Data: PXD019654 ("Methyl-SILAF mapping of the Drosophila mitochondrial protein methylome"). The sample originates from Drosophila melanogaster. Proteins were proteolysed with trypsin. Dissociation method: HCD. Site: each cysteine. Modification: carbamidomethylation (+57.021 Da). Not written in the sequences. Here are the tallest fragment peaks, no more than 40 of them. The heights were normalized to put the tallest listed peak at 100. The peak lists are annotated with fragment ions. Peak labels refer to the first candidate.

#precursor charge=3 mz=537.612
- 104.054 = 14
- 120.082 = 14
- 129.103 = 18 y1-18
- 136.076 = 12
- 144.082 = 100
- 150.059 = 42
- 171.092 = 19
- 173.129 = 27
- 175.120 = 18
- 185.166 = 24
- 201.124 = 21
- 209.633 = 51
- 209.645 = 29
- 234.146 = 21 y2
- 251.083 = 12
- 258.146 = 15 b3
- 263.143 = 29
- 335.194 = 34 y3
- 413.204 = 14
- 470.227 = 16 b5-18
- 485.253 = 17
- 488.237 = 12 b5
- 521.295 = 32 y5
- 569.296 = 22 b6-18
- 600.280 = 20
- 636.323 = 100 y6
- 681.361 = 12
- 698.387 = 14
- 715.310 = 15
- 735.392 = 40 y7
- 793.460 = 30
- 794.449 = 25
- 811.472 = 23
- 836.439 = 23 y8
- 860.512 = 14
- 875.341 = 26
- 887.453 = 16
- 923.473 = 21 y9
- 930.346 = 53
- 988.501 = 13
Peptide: SGIETVTSTVDSVTSK, near certain
Modifications: none
Molecular formula: C66H115N17O29
Theoretical neutral mass: 1609.8047 Da
Explained intensity: 33%
Bond coverage: 9 of 15
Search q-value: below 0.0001
Observed mass: 1609.814 Da